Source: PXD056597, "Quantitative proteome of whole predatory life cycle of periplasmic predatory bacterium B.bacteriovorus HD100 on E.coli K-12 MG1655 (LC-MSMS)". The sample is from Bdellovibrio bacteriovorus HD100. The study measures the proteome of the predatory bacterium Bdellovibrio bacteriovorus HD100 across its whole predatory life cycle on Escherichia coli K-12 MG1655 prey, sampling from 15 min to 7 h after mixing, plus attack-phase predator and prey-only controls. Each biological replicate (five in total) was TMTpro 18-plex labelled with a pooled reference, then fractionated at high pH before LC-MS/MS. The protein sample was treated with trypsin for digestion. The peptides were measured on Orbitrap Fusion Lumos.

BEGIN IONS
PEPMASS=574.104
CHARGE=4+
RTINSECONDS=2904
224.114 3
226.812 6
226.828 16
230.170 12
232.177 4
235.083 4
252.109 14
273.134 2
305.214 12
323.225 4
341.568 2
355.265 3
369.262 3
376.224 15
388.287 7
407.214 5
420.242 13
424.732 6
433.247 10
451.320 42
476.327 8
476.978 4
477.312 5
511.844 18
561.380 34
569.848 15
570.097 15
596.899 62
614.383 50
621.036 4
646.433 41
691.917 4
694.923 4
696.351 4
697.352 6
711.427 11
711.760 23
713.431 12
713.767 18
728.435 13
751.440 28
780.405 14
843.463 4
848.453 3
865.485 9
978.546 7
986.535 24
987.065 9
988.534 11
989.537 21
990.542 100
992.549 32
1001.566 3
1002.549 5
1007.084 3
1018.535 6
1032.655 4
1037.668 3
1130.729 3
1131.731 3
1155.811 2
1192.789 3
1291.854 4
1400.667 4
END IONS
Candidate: (+304.21)-K(+304.21)TLAVAVHNHYK(+304.21)
ID confidence: high
Other contenders: -
Elemental formula: C87[13C]21H176N22[15N]6O25
Matched intensity: 49%
Protein match: ATP-dependent Clp protease ATP-binding subunit ClpX (clpX, Q6MH12)
Location: 83-94
Protein's organism: Bdellovibrio bacteriovorus
Residues whose order the peaks leave open: T2-L3
Fragment matches: b6++ (596.899), y2+ (614.383), y1+ (451.320), b7++ (646.433), b5++ (561.380), y3+ (751.440), b4++ (511.844), parent-NH3++++ (569.848), parent-NH3++++ 13C (570.097), y3++ (376.224), int. HN (252.109), tag ion (305.214), y4++ (433.247), y4+ (865.485), b3++ (476.327), y4-NH3++ (424.732), b8+++ 13C (477.312), y5+ (1002.549), b8+++ (476.978), b7+ (1291.854), b1++ (369.262), int. HN-CO (224.114), b6+ (1192.789), y4-NH3+ (848.453)